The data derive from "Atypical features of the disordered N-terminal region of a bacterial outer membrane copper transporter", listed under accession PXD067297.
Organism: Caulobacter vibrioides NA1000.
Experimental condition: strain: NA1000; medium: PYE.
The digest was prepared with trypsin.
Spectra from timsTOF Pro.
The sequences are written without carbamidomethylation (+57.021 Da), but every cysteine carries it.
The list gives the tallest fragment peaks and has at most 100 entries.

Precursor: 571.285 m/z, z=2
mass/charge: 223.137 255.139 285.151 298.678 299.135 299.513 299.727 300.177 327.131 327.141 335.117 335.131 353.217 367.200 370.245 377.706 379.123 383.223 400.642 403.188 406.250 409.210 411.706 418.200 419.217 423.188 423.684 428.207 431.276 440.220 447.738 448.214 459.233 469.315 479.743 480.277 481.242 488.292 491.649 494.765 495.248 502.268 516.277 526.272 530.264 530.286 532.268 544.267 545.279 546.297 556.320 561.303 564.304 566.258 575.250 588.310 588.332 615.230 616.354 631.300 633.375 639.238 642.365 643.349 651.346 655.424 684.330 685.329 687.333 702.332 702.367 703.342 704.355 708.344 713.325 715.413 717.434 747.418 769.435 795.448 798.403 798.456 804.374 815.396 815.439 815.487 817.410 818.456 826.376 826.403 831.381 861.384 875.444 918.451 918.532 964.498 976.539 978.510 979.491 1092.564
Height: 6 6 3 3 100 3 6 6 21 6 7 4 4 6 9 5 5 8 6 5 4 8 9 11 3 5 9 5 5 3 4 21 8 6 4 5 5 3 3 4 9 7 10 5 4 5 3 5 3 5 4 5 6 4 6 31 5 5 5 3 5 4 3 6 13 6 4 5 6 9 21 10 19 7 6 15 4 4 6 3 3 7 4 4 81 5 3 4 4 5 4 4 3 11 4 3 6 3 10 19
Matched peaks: a2 (299.135) | y7 (815.439) | y5 (588.310) | b2 (327.131) | y6 (702.367) | y3 (418.200) | y8-NH3++ (481.242) | y6-NH3 (685.329) | y7-NH3 (798.403) | y8 (978.510) | b3 (440.220)
Proposed peptide: YYLNGLYVH - 98%
PTMs: none
Formula: C56H76N12O14
Matched intensity: 35%
Cleavages seen: 5 of 8
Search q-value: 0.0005
Protein match: Beta sliding clamp (dnaN, B8GXP6)
Position in protein: 154-162
Protein's organism: Caulobacter vibrioides
Cleavage: one end was not made by the enzyme